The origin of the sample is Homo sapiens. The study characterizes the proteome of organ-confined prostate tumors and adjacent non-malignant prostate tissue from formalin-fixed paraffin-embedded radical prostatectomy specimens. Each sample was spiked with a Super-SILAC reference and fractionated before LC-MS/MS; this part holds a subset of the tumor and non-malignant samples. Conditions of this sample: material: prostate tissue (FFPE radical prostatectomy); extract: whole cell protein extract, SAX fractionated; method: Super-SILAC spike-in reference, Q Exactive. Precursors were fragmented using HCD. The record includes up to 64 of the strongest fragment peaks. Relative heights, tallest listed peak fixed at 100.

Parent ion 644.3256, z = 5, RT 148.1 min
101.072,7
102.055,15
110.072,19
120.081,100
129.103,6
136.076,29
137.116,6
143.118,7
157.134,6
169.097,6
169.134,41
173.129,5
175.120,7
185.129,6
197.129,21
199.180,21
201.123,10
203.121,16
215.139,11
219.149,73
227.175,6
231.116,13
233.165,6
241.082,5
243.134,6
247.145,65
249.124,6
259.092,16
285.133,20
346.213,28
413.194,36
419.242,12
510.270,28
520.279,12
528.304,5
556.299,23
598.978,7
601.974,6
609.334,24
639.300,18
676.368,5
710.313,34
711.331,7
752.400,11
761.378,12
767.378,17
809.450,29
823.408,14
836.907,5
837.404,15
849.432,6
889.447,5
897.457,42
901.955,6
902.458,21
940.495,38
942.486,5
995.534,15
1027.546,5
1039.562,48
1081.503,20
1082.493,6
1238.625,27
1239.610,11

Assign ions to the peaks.
120.081 [immonium F] | 897.457 [y15 2+] | 413.194 [b3] | 710.313 [b6] | 510.270 [y4] | 1238.625 [y10] | 556.299 [int PALHH] | 1081.503 [b9] | 285.133 [b2] | 110.072 [immonium H] | 639.300 [b5] | 767.378 [y6] | 102.055 [immonium E] | 995.534 [y17 2+] | 823.408 [b7] | 761.378 [b13 2+] | 419.242 [int PALH] | 175.120 [y1] | 101.072 [immonium Q]

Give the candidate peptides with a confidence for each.
FHQPEAIEEFPVPALHHPVFQQESFTR, probability 99%

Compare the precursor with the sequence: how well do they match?
The deviation from the calculated m/z of 644.3229 is +4.2 ppm.

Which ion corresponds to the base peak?
Ion immonium F is the peak at m/z 120.081: the immonium ion of phenylalanine.